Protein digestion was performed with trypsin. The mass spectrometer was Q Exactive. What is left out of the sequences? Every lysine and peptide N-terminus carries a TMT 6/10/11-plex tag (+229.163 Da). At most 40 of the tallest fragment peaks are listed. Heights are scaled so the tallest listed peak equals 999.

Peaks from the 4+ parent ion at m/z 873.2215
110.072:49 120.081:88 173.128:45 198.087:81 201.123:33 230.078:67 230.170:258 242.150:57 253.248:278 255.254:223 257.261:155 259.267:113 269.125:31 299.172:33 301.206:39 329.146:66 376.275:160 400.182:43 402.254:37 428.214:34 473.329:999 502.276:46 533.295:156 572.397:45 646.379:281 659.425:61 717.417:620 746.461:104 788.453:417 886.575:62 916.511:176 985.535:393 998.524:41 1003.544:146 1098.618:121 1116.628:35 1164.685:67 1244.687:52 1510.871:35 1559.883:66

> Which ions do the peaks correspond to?
173.13 = int SI-CO, 201.12 = int SI, 230.08 = int ND, 230.17 = tag ion, 242.15 = int IQ, 299.17 = int QLG, 301.21 = b_1, 329.15 = int NDV, 376.28 = y_1, 400.18 = int GIND, 402.25 = b_2, 428.21 = int NDVV, 473.33 = y_2, 533.30 = b_3, 572.40 = y_3, 646.38 = b_4, 659.43 = y_4, 717.42 = b_5, 746.46 = y_5, 788.45 = b_6, 916.51 = b_7, 985.54 = b_8-H2O, 1003.54 = b_8, 1098.62 = b_9-H2O, 1116.63 = b_9, 1244.69 = b_10

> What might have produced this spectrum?
ATMLAAQSIQLGINDVVVAGGMENMSSVPK
Probability correct: 0.99